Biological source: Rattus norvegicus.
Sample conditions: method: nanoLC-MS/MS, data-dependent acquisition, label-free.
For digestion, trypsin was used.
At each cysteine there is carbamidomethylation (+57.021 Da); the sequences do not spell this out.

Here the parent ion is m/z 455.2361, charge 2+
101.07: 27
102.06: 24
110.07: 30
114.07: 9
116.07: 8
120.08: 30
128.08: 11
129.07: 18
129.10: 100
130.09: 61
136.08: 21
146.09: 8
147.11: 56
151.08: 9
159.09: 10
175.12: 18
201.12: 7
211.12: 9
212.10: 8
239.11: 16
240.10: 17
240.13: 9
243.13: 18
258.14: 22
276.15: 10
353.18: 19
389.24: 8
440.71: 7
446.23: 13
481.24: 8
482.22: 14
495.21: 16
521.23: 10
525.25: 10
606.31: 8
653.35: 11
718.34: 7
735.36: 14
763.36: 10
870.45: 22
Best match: QQLELEK plus a sodium ion in place of a proton (+21.982 Da), site not determined [very likely, 90%]
Measured neutral mass: 908.458 Da
Annotated peaks:
ion	m/z
y1	147.11
y2	276.15
y3	389.24
y5	653.35
b4	521.23
b6	763.36
y1-H2O	129.10
y1-NH3	130.09
y2-H2O	258.14
b2-H2O	239.11
b2-NH3	240.10
b3-NH3	353.18
a1	101.07
a6	735.36
parent-H2O++	446.23
Imm-E	102.06